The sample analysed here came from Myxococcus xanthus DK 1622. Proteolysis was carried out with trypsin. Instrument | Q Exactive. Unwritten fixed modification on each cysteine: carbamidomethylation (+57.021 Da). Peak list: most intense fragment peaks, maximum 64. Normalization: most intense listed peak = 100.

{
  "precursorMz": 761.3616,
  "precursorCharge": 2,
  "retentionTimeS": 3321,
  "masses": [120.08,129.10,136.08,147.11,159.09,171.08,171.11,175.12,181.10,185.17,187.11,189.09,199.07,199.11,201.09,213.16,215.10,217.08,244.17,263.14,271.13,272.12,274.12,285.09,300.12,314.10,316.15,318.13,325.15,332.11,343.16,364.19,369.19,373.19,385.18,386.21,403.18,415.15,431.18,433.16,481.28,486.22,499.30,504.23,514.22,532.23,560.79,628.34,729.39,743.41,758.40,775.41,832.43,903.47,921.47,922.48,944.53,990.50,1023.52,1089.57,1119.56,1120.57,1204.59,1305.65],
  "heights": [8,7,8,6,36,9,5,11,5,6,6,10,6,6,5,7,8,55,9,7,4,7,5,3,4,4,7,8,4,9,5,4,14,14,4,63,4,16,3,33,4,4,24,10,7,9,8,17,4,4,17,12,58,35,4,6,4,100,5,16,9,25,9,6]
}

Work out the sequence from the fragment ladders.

For precursor m/z 761.3616 and charge 2+: neutral mass 1520.709 Da.

Here is the y series, read from the C-terminus and starting from water plus a proton (19.018):
y1 175.12: +156.10 = R
y(n) 386.21: +211.09 = a gap consistent with N + P
y(n) 499.30: +113.09 = L/I
y(n) 628.34: +129.04 = E
y(n) 775.41: +147.07 = F
y(n) 832.43: +57.02 = G
y(n) 903.47: +71.04 = A
y(n) 990.50: +87.03 = S
y(n) 1089.57: +99.07 = V
y(n) 1204.59: +115.02 = D
y(n) 1305.65: +101.06 = T
Delta mass, final y ion to intact peptide (MH+): 216.07 = a gap consistent with D + T, or E + S

The b-ion series, read from the N-terminus, with a start of 1.007 (one proton):
b2 217.08: +216.07 = a gap consistent with D + T, or E + S
b3 318.13: +101.05 = T
b4 433.16: +115.03 = D
b5 532.23: +99.07 = V

Together the steps give <216.07>TDVSAGFEL<211.09>R, with each open stretch written as its mass. I and L are not distinguished.

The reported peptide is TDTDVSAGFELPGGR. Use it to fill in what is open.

216.07: TD, 216.075 by calculation
211.09: PGG, 211.096 by calculation
Calculated mass 1520.711 Da; observed 1520.709 Da.

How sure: 0.99
Labelled peaks:
mz,ion
120.08,Imm-F
175.12,y1
187.11,internal-VS
189.09,a2
199.07,b2-H2O
215.10,internal-DV
217.08,b2
300.12,b3-H2O
314.10,internal-DTD-H2O
316.15,internal-TDV
318.13,b3
332.11,internal-DTD
369.19,y4-NH3
386.21,y4
403.18,internal-TDVS
415.15,b4-H2O
431.18,internal-DTDV
433.16,b4
499.30,y5
514.22,b5-H2O
532.23,b5
628.34,y6
775.41,y7
832.43,y8
903.47,y9
990.50,y10
1089.57,y11
1204.59,y12
1305.65,y13